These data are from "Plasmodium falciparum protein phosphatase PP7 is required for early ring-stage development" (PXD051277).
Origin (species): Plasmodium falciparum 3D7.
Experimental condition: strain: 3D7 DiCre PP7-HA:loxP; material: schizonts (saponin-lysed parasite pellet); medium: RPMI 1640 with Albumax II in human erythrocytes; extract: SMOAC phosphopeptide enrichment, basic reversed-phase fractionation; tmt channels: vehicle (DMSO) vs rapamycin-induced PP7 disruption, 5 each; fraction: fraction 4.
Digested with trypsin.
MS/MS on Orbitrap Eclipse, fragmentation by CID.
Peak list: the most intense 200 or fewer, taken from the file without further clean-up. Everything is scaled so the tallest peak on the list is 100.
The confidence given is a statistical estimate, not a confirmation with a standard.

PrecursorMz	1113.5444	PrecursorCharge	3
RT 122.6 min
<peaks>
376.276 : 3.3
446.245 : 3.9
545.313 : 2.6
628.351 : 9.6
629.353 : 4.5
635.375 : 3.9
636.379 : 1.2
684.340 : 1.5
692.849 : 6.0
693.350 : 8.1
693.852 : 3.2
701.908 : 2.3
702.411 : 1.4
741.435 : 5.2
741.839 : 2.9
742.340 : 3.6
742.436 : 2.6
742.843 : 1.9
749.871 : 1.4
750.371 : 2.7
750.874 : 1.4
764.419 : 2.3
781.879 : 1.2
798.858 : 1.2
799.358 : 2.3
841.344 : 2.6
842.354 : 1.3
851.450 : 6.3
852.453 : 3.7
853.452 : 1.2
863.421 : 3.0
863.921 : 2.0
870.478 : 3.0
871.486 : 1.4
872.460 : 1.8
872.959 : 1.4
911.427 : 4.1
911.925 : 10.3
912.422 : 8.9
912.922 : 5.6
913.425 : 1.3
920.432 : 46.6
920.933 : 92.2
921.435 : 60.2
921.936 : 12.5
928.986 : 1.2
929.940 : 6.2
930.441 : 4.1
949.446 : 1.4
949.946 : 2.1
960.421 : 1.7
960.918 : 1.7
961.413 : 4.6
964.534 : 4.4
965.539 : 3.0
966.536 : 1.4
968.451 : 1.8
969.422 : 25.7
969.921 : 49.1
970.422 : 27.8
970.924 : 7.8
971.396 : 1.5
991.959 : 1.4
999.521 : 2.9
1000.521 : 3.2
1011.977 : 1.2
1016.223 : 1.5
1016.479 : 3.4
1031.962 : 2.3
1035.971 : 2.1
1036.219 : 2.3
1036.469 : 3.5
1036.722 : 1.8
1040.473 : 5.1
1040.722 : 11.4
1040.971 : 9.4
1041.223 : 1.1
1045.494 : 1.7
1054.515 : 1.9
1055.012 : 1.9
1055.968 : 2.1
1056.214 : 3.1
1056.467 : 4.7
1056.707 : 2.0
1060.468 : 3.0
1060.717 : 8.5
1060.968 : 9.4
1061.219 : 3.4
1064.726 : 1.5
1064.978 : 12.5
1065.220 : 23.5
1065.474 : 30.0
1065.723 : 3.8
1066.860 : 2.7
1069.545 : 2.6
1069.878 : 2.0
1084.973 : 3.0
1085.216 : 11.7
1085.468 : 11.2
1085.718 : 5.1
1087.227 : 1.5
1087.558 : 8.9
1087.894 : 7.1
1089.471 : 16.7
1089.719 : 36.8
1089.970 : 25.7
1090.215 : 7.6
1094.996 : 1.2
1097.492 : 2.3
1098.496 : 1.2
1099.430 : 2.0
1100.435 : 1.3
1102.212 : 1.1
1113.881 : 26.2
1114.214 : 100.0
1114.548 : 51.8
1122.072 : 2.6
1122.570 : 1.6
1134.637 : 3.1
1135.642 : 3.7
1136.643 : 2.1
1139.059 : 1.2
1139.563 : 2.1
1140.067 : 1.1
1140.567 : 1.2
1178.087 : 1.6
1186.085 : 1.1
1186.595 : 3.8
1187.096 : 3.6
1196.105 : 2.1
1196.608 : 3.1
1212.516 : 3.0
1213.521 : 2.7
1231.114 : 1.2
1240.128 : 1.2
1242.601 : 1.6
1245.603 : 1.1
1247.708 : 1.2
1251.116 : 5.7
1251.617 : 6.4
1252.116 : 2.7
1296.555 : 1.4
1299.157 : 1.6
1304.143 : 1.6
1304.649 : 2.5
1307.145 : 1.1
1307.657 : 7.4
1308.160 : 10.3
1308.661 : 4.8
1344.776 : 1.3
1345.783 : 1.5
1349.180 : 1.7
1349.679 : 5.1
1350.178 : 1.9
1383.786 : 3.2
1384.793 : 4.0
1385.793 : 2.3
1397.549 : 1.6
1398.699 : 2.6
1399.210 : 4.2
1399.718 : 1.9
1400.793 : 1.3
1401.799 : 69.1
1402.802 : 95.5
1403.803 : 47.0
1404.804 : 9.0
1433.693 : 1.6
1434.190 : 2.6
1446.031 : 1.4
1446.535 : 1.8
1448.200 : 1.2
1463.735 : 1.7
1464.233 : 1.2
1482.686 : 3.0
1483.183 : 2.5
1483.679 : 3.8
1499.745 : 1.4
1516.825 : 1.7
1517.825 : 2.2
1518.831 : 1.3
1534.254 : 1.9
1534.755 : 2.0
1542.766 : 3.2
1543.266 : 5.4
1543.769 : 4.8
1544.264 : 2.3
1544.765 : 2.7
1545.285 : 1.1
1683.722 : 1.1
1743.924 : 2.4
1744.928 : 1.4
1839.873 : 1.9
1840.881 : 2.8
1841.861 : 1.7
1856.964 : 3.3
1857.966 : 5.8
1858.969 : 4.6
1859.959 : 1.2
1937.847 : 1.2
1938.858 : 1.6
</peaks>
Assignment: (+229.16)-SEVT(+79.97)IEENRDNPEDGPLGLLSEC(+57.02)VK(+229.16) - 98%
Calculated mass: 3337.6155 Da; Source protein: Small nuclear ribonucleoprotein Sm D2 (PF3D7_0218500, O96265); Species: Plasmodium falciparum; Order not shown by the fragments: S1-E2, I5-E6, N8-D10, P12-E13, P16-L17, G18-L19, C23-V24
Peak labels:
376.276: y1
446.245: b2
545.313: b3
628.351: b4-98
629.353: b4-98 iso1
635.375: y3
636.379: y3 iso1
692.849: b10-98^2
693.350: b10-98^2 iso1
693.852: b10-98^2 iso2
741.435: b5-98
741.839: b10^2
742.340: b10^2 iso1
742.436: b5-98 iso1
742.843: b10^2 iso2
749.871: b11-98^2
764.419: y4
798.858: b11^2
851.450: y5
852.453: y5 iso1
853.452: y5 iso2
870.478: b6-98
871.486: b6-98 iso1
920.432: b14-98^2
920.933: b14-98^2 iso1
921.435: b14-98^2 iso2
921.936: b14-98^2 iso3
928.986: y15^2
960.421: b14-18^2
960.918: b14-18^2 iso1
964.534: y6
965.539: y6 iso1
966.536: y6 iso2
968.451: b6
969.422: b14^2
969.921: b14^2 iso1
970.422: b14^2 iso2
970.924: b14^2 iso3
999.521: b7-98
1000.521: b7-98 iso1
1097.492: b7
1098.496: b7 iso1
1134.637: y8
1135.642: y8 iso1
1136.643: y8 iso2
1139.059: b19-98^2
1139.563: b19-98^2 iso1
1140.067: b19-98^2 iso2
1140.567: b19-98^2 iso3
1186.085: y19^2
1307.145: y21^2
1344.776: y10
1345.783: y10 iso1
1383.786: y11-18
1384.793: y11-18 iso1
1385.793: y11-18 iso2
1401.799: y11
1402.802: y11 iso1
1403.803: y11 iso2
1404.804: y11 iso3
1516.825: y12
1517.825: y12 iso1
1518.831: y12 iso2
1839.873: b14-98
1840.881: b14-98 iso1
1856.964: y15
1857.966: y15 iso1
1858.969: y15 iso2
1859.959: y15 iso3
1937.847: b14
1938.858: b14 iso1